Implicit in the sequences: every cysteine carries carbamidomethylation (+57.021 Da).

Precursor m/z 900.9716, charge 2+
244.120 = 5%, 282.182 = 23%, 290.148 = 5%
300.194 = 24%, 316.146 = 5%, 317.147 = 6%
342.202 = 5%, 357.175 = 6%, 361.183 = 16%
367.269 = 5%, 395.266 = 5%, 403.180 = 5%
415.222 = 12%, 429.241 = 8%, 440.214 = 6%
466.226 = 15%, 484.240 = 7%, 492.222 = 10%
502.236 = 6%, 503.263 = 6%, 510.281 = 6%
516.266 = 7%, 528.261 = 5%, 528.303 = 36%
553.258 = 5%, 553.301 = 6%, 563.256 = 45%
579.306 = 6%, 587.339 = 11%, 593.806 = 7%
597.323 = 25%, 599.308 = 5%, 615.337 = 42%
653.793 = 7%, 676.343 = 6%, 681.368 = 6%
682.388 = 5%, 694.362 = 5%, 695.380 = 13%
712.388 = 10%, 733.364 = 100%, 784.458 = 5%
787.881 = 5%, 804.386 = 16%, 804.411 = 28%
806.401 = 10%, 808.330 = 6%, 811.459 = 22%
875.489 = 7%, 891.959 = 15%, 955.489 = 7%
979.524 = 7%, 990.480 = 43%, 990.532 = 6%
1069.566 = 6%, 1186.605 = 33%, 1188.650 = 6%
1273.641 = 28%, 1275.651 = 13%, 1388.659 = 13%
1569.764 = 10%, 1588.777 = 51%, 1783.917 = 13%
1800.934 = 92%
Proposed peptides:
1. VISLDSPVWAGLAMEGR [very strong, 99%]
Calculated monoisotopic mass: 1799.9240 Da
Cleavages seen: 13 of 16
Protein: Universal stress protein family (CCNA_01519, A0A0H3C898)
Observed mass: 1799.929 Da
Stretches of unproven order: V1-I2, E15-R17
Fragment ions: b3-H2O (282.182) | b3 (300.194) | y3 (361.183) | b4-H2O (395.266) | int(SLDS) (403.180) | y4 (492.222) | b5 (528.303) | y5 (563.256) | a6 (587.339) | y11^2 (593.806) | b6-H2O (597.323) | b6 (615.337) | y6 (676.343) | b7 (712.388) | y7 (733.364) | y8 (804.411) | b8 (811.459) | parent-H2O^2 (891.959) | b9-H2O (979.524) | y9 (990.480) | y11 (1186.605) | y12 (1273.641) | y13 (1388.659) | y15 (1588.777) | parent (1800.934)

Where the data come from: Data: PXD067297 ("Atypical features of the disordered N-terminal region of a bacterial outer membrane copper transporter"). The sample under study is from Caulobacter vibrioides NA1000. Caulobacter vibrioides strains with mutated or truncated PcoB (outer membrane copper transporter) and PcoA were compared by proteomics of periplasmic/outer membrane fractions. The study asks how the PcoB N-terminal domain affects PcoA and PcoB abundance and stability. Sample conditions: strain: NA1000; medium: PYE. Enzyme: trypsin. MS used: timsTOF Pro.